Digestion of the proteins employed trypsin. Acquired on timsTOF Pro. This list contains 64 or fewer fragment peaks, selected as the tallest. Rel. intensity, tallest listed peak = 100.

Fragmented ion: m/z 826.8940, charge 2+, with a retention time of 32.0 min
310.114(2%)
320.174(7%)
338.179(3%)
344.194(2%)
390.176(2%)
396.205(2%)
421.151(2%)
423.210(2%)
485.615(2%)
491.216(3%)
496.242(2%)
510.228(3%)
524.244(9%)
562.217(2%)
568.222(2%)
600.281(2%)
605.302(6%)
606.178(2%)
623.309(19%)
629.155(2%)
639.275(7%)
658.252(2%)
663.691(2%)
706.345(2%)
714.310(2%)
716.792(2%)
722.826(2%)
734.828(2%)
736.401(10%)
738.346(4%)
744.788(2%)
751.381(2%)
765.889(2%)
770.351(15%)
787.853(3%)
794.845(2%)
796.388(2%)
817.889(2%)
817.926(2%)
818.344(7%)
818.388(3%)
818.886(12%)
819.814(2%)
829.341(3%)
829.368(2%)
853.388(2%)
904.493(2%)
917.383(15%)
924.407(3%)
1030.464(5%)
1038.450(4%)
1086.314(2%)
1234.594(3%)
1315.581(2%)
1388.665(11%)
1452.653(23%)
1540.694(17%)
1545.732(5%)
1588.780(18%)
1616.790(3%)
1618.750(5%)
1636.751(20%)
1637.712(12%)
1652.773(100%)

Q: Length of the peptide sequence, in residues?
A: Its length is 14 residues.

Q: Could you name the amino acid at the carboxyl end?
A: Lysine, K.

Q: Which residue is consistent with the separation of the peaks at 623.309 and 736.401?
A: The residue matching the gap of 113.092 is leucine or isoleucine (L/I), residue mass 113.084.

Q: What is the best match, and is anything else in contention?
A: ISHGEVLSVYC[Carbamidomethyl]M[Oxidation]NK
Conf.: secure

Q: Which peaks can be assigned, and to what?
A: 1652.773 precursor, 1452.653 y12, 623.309 b6, 917.383 y7, 770.351 y13 2+, 1388.665 y12-CH4SO, 736.401 b7, 524.244 b5, 320.174 b3-H2O, 605.302 b6-H2O, 1030.464 y8, 738.346 y13-CH4SO 2+, 818.388 precursor-NH3 2+, 338.179 b3, 904.493 b9-H2O, 1315.581 y11, 817.889 precursor-H2O 2+, 568.222 y4, 344.194 y3-CH4SO, 390.176 y3-H2O, 853.388 y7-CH4SO

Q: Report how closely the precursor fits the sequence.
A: Theoretical m/z = 826.8922, thus error = +2.2 ppm.

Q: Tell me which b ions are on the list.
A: b3, b5, b6 and b7.

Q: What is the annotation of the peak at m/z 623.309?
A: The peak at m/z 623.309 comes from b6, that is, the first 6 residues (ISHGEV), charge 1+.